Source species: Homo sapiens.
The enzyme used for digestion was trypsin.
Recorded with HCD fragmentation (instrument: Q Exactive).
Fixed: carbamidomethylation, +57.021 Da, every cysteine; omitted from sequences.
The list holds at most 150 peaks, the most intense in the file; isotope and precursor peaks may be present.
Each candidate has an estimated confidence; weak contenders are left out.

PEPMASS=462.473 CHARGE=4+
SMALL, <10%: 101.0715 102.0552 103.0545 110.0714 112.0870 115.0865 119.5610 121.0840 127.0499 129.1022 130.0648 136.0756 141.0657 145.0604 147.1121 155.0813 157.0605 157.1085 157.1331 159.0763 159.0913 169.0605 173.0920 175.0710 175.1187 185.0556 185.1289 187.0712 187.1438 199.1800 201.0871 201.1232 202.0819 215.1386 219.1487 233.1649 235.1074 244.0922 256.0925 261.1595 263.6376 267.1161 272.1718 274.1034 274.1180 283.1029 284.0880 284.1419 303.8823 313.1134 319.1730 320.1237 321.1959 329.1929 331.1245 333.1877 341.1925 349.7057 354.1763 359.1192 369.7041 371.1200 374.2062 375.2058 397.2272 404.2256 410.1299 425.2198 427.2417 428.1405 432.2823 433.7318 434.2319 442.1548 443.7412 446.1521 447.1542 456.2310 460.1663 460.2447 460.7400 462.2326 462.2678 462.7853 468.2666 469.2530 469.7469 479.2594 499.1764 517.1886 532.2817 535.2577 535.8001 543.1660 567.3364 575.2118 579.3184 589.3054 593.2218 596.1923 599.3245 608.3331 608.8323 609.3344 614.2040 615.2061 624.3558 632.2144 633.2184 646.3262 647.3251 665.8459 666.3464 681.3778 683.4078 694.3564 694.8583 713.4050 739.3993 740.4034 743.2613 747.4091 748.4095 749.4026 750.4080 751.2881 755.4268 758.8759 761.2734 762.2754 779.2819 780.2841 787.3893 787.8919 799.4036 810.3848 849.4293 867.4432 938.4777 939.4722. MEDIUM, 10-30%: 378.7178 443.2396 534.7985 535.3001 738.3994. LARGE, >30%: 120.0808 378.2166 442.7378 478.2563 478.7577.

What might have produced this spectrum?
ADSGEGDFLAEGGGVRGPR [0.99]

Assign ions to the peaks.
imm(E)	102.06
imm(R-NH3)	112.09
imm(F)	120.08
imm(F) isotope	121.08
internal SG-H2O	127.05
internal SG	145.06
internal GP	155.08
y1-H2O+	157.11
internal LA-CO	157.13
a2+	159.08
b2-H2O+	169.06
internal AE-CO	173.09
y1+	175.12
internal LA	185.13
b2+	187.07
internal AE	201.09
internal FL-CO	233.16
internal GEG	244.09
b3-H2O+	256.09
internal FL	261.16
y2+	272.17
b3+	274.10
b4-H2O+	313.11
y10+++	319.17
internal GDF	320.12
y6++	321.20
y3+	329.19
b4+	331.12
y7-NH3++	341.19
y7++	349.71
internal GEGD	359.12
y8-NH3++	369.70
y8++	378.22
y8++ isotope	378.72
y9-H2O++	433.73
y9-H2O++ isotope	434.23
b5-H2O+	442.15
y9++	442.74
y9++ isotope	443.24
y9++ 2nd isotope	443.74
b5+	460.17
y4-NH3+	468.27
y10-H2O++	469.25
y10-NH3++	469.75
y10++	478.26
y10++ isotope	478.76
y10++ 2nd isotope	479.26
b6-H2O+	499.18
b6+	517.19
y11++	534.80
y11++ isotope	535.30
y11++ 2nd isotope	535.80
y5-NH3+	567.34
y12-H2O++	599.32
y12++	608.33
y12++ isotope	608.83
y12++ 2nd isotope	609.33
b7-H2O+	614.20
b7-H2O+ isotope	615.21
y6-NH3+	624.36
b7+	632.21
b7+ isotope	633.22
y13++	665.85
y13++ isotope	666.35
y7-NH3+	681.38
y14++	694.36
y14++ isotope	694.86
y8-NH3+	738.40
y8-NH3+ isotope	739.40
y8-NH3+ 2nd isotope	740.40
a8+	751.29
y8+	755.43
y15++	758.88
b8-H2O+	761.27
b8-H2O+ isotope	762.28
b8+	779.28
b8+ isotope	780.28
y16++	787.39
y16++ isotope	787.89
y9-NH3+	867.44
y10-NH3+	938.48

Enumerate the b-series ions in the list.
b2, b3, b4, b5, b6, b7 and b8.

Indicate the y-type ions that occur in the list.
y1, y2, y3, y6, y7, y8, y9, y10, y11, y12, y13, y14, y15 and y16.